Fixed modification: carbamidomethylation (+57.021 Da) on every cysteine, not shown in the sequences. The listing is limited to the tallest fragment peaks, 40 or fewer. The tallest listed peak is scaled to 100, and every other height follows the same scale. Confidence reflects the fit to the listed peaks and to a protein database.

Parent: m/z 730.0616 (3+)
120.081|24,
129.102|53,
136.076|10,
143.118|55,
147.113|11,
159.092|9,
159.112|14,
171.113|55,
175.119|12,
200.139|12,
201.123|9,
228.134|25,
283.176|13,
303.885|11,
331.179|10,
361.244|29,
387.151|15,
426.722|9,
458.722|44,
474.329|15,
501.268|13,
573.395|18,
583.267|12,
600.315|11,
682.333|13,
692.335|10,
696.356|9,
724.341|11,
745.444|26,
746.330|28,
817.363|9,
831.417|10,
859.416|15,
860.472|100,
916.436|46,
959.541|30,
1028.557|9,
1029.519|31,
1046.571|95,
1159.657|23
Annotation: y1-H2O at 129.102, a2 at 143.118, y1 at 147.113, b2 at 171.113, a3 at 200.139, int(IS) at 201.123, b3 at 228.134, int(MAK) at 331.179, y3 at 361.244, int(VN(deam)GD) at 387.151, b9 2+ at 458.722, y4 at 474.329, y5 at 573.395, y7 at 745.444, y8 at 860.472, b9 at 916.436, y9 at 959.541, y10-H2O at 1028.557, b10 at 1029.519, y10 at 1046.571, y11 at 1159.657
Proposed sequence: VAGMAKPNM(ox)IISVN(deam)GDVITIK
Probability correct: 0.60
Competing matches: VAGM(ox)AKPNMIISVN(deam)GDVITIK (prob. 0.35)
Organism: Homo sapiens; Neutral mass: 2187.163 Da

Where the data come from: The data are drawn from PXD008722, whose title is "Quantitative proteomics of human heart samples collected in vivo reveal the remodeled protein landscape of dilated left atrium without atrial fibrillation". Biological source: Homo sapiens. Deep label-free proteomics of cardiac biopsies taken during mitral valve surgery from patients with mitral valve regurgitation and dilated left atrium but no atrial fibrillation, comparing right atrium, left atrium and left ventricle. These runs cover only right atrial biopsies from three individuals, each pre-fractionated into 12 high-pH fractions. Experimental condition: material: right atrium biopsy; clinical group: mitral valve regurgitation; fraction: 1. Proteins were subjected to digestion with trypsin. The peptide ions were fragmented by HCD; the mass spectrometer was Q Exactive.